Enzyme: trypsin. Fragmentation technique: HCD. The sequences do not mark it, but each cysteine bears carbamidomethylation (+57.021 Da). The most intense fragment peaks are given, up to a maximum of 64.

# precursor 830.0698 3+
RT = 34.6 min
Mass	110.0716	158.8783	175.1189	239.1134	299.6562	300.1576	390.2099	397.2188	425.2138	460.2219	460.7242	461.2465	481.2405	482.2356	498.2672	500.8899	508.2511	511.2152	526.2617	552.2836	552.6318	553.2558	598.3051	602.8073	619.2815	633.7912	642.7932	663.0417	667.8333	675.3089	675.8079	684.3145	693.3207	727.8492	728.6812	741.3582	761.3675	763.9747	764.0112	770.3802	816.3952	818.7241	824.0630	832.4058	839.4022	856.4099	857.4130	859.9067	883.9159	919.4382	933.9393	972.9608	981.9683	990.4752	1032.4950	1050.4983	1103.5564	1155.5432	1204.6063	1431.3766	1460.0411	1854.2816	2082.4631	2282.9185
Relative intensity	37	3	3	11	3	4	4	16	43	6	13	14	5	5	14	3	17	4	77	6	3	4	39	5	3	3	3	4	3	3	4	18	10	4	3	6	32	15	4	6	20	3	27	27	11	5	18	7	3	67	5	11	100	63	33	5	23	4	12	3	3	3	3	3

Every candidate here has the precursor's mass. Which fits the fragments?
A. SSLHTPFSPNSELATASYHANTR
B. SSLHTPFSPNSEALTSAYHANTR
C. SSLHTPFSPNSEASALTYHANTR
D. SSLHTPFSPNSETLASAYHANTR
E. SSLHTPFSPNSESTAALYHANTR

Choice D (SSLHTPFSPNSETLASAYHANTR).

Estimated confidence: high
Annotated peaks: y18++ (981.9683) | b5 (526.2617) | y8 (919.4382) | y9 (990.4752) | b4 (425.2138) | y5 (598.3051) | imm. H (110.0716) | y19++ (1032.4950) | y6 (761.3675) | y7 (832.4058) | p-H2O+++ (824.0630) | y10 (1103.5564) | y15++ (816.3952) | b13-H2O++ (684.3145) | b8 (857.4130) | b5-H2O (508.2511) | a4 (397.2188) | a5 (498.2672) | y4 (461.2465) | y11 (1204.6063) | b8-H2O (839.4022) | HT internal (239.1134) | y18-H2O++ (972.9608) | b13++ (693.3207) | y16++ (859.9067) | y8++ (460.2219) | y10++ (552.2836) | b7 (770.3802) | b10-H2O (1050.4983) | y11++ (602.8073) | b11 (1155.5432) | y3 (390.2099) | y5++ (299.6562) | b12++ (642.7932) | b12-H2O++ (633.7912) | y1 (175.1189)